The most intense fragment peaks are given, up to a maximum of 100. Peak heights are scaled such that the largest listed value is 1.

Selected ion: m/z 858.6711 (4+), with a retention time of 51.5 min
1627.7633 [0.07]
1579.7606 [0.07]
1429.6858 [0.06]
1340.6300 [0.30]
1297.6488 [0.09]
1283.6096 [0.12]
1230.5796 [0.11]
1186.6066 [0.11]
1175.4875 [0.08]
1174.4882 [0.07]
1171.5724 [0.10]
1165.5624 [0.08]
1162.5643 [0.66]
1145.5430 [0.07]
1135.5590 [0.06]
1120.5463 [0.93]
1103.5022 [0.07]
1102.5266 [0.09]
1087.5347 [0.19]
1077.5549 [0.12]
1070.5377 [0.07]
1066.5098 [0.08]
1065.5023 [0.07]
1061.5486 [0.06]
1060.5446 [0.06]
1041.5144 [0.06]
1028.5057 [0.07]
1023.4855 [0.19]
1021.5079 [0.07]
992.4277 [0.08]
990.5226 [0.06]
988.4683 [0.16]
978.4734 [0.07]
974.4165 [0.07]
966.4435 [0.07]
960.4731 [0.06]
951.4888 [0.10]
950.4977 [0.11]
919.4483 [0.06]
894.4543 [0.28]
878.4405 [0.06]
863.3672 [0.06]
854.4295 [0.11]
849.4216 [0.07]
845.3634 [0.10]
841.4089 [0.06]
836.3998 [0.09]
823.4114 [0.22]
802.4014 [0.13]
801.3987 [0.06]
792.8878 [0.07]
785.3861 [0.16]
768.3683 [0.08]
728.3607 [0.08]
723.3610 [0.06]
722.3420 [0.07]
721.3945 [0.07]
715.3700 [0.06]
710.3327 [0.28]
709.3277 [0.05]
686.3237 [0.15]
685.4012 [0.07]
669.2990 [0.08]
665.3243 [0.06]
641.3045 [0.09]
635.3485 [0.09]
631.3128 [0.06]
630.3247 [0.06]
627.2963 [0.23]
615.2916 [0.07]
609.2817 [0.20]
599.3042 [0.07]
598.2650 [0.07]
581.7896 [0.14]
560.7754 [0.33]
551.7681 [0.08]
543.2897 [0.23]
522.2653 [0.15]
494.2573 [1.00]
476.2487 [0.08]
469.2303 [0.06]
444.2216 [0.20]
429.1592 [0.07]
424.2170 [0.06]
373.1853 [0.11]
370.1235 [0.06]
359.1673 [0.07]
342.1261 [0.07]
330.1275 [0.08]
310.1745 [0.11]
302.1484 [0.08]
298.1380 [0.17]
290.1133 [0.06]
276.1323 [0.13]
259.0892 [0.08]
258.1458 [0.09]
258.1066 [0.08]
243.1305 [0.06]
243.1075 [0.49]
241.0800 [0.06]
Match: (+57.02)-GQPFGAAVSTAGEVVFQTGMVGYPEALTDPSYK - leaning
Precursor neutral mass: 3430.655 Da
Fragment matches:
243.1075: b2
258.1066: AGE internal
258.1458: AVS internal
276.1323: FQ internal
290.1133: TGM internal
298.1380: PEA internal
302.1484: PFG internal
310.1745: y2
373.1853: QPF internal
444.2216: PFGAA internal
476.2487: y4-18
494.2573: y4
543.2897: PFGAAV internal
551.7681: y10-18^2
560.7754: y10^2
598.2650: b6-17
609.2817: y5
615.2916: b6
627.2963: PEALTD internal
669.2990: b7-17
686.3237: b7
710.3327: y6
768.3683: b8-17
785.3861: b8
823.4114: y7
894.4543: y8
1023.4855: y9
1102.5266: y10-18
1103.5022: y10-17
1120.5463: y10
1230.5796: b13
1283.6096: y11
1340.6300: y12
1627.7633: y15

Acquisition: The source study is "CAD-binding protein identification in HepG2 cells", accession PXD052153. The sample material stems from Homo sapiens. Experimental condition: strain: HepG2; material: cell lysate; genotype: stable expression of FLAG-tagged CAD; treatment: pull-down with bait FLAG-CAD; extract: anti-FLAG M2 affinity purification, on-bead tryptic digest. Peptides were produced with trypsin as the protease. Precursors were fragmented using HCD; instrument: Q Exactive.